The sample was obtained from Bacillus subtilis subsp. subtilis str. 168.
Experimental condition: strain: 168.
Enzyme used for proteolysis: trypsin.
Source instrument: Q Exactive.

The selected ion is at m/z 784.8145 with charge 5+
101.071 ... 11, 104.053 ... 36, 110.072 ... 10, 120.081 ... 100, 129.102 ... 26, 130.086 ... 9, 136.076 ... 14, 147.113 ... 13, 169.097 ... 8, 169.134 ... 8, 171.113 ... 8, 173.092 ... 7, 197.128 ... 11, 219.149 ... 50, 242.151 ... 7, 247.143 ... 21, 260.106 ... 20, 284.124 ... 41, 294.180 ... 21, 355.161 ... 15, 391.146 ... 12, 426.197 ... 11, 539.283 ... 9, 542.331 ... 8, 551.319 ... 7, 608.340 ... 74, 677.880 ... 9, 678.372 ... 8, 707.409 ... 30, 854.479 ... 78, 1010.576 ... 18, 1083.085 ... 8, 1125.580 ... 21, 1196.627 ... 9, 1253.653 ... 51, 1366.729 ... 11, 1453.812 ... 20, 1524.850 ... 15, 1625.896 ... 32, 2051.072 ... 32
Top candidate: KDGKLPVVNFAAGGVATPADAALMMQLGADGVFVGSGIFK, very likely
Mods: none; Mass error: -0.4 ppm; Cleavages seen: 17 of 39; From protein: Pyridoxal 5'-phosphate synthase subunit PdxS (pdxS, P37527); Location: 201-240; Organism: Bacillus subtilis
Ions assigned:
147.11 → y1+
294.18 → y2+
551.32 → y5+
608.34 → y6+
707.41 → y7+
854.48 → y8+
1010.58 → y10+
1125.58 → y11+
1196.63 → y12+
1253.65 → y13+
1366.73 → y14+
542.33 → b5+
677.88 → b14++
1453.81 → b15+
1524.85 → b16+
1625.90 → b17+
2051.07 → b22+
129.10 → y1-H2O+
130.09 → y1-NH3+
284.12 → b3-NH3+
169.10 → int PA
169.13 → int PV-CO
171.11 → int VA
173.09 → int AT
197.13 → int PV
219.15 → int VF-CO
242.15 → int QL
247.14 → int VF
260.11 → int MQ
355.16 → int PADA
391.15 → int MMQ
426.20 → int PADAA
539.28 → int PADAAL
101.07 → imm(Q)
104.05 → imm(M)
120.08 → imm(F)